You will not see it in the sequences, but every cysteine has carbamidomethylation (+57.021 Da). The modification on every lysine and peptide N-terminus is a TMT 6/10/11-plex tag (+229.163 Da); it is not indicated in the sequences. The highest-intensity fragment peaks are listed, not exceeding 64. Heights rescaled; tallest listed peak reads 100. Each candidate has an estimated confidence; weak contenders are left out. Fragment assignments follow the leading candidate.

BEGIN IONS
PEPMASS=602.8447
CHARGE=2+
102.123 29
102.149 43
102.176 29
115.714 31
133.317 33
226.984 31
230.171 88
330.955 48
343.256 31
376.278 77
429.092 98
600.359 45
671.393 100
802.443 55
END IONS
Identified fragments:
* 230.171 = tag ion
* 600.359 = b3
* 671.393 = b4
* 802.443 = b5
Putative IDs:
- ELQAMLGLT, probability 0.90
Theoretical neutral mass: 1203.6736 Da | Explained intensity: 39% | Protein: Importin 4 (Predicted), isoform CRA_b (Ipo4, A6KH24) | Taxon: Rattus norvegicus | Observed mass: 1203.675 Da

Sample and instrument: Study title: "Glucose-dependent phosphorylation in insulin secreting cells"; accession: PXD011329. In terms of species, the sample is from Rattus norvegicus. Recorded for this sample: strain: INS-1E; material: cell lysate; medium: Krebs-Ringer bicarbonate HEPES buffer; multiplexed conditions: high glucose 16.7 mM and low glucose 2.5 mM at 5, 30 and 60 min. Proteolytic enzyme: trypsin. What were the spectra measured on? LTQ Orbitrap Elite.